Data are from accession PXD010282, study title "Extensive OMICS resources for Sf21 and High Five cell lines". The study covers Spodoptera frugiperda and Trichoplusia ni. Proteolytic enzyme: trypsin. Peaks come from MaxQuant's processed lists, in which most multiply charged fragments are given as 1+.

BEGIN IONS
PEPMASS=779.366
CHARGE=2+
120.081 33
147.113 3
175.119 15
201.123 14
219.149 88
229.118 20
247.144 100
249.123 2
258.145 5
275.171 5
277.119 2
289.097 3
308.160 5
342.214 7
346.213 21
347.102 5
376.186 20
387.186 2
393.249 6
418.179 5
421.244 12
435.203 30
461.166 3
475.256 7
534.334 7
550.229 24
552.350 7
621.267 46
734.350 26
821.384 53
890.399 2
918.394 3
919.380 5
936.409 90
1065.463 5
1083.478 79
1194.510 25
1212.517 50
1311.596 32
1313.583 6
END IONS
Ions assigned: 147.113 = y1; 275.171 = y2; 435.203 = y3; 550.229 = y4; 621.267 = y5; 734.350 = y6; 821.384 = y7; 936.409 = y8; 1083.478 = y9; 1212.517 = y10; 1311.596 = y11; 247.144 = b2; 346.213 = b3; 475.256 = b4; 258.145 = y2-NH3; 418.179 = y3-NH3; 918.394 = y8-H2O; 919.380 = y8-NH3; 1065.463 = y9-H2O; 1194.510 = y10-H2O; 219.149 = a2; 201.123 = internal SI; 229.118 = internal VE; 249.123 = internal EF-CO; 277.119 = internal EF; 289.097 = internal C[Carbamidomethyl]Q; 347.102 = internal ADC[Carbamidomethyl]; 376.186 = internal FVE; 387.186 = internal N[Deamidated]SIA; 120.081 = F immonium
Best match: VFVEFN[Deamidated]SIADC[Carbamidomethyl]QK, probability 0.99
Modified residues: deamidation on N6 and carbamidomethylation on C11; Explained intensity: 92%; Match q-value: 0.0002; Measured neutral mass: 1556.717 Da; Stretches of unproven order: V1-F2